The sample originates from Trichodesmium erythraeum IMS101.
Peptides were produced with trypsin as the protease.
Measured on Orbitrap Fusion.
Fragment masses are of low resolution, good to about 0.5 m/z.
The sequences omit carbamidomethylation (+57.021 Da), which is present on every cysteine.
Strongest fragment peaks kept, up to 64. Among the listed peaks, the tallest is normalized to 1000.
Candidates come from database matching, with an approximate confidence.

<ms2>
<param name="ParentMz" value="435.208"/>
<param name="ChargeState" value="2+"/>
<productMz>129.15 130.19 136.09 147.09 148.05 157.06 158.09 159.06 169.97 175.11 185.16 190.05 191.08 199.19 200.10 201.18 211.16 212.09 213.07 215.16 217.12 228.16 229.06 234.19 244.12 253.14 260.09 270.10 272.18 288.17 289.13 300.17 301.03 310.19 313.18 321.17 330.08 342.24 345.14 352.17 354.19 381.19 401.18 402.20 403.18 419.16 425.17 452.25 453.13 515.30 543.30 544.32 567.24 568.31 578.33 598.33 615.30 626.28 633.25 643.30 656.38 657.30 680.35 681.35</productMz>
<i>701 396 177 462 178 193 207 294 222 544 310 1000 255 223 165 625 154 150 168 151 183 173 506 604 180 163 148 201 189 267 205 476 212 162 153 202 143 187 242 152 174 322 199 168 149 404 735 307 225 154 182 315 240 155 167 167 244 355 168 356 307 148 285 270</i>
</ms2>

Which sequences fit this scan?
[+42.0106]-M[+15.9949]LDAFSK (very strong, 99%)

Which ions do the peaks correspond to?
147.09 (y1+ +K); 234.19 (y2+ +S); 381.19 (y3+ +F); 452.25 (y4+ +A); 567.24 (y5+ +D); 680.35 (y6+ +L); 190.05 (b1+ +[+42.0106]-M[+15.9949]); 129.15 (y1-H2O+); 217.12 (y2-NH3+)

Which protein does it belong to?
Phycobilisome protein (Tery_0998, Q117E8), residues 1 to 7.